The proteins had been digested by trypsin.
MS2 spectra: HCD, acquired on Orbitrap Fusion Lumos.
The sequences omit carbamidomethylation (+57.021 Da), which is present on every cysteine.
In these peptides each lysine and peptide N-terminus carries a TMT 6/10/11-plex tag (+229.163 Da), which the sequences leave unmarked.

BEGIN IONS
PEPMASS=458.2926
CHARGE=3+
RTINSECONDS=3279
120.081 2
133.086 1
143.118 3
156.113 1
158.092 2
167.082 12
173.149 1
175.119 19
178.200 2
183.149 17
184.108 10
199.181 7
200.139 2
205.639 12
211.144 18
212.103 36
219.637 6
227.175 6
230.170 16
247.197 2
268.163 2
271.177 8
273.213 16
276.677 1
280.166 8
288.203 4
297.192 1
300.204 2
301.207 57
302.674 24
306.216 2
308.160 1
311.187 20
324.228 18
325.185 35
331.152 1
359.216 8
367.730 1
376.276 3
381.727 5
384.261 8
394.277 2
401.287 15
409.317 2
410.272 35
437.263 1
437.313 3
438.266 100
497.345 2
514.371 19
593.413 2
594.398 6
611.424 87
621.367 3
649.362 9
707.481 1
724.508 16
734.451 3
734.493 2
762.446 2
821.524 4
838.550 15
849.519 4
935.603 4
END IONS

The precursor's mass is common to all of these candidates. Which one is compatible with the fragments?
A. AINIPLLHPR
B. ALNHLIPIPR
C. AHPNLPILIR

Which one? C, AHPNLPILIR. b and y ions matched to peaks: 2 for A, 2 for B and 17 for C.

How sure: 99%
Labelled peaks: y1-NH3+ = 158.092 | y1+ = 175.119 | int LP-CO = 183.149 | int PN-CO = 184.108 | int IL-CO = 199.181 | int LP = 211.144 | int PN = 212.103 | b2++ = 219.637 | int IL = 227.175 | tag ion = 230.170 | b3++ = 268.163 | y2-NH3+ = 271.177 | a1+ = 273.213 | y2+ = 288.203 | b1+ = 301.207 | y5++ = 306.216 | int LPI = 324.228 | b4++ = 325.185 | b5++ = 381.727 | y3-NH3+ = 384.261 | y3+ = 401.287 | a2+ = 410.272 | int LPIL = 437.313 | b2+ = 438.266 | y4-NH3+ = 497.345 | y4+ = 514.371 | y5-NH3+ = 594.398 | y5+ = 611.424 | a4+ = 621.367 | b4+ = 649.362 | y6-NH3+ = 707.481 | y6+ = 724.508 | a5+ = 734.451 | b5+ = 762.446 | y7-NH3+ = 821.524 | y7+ = 838.550 | y8+ = 935.603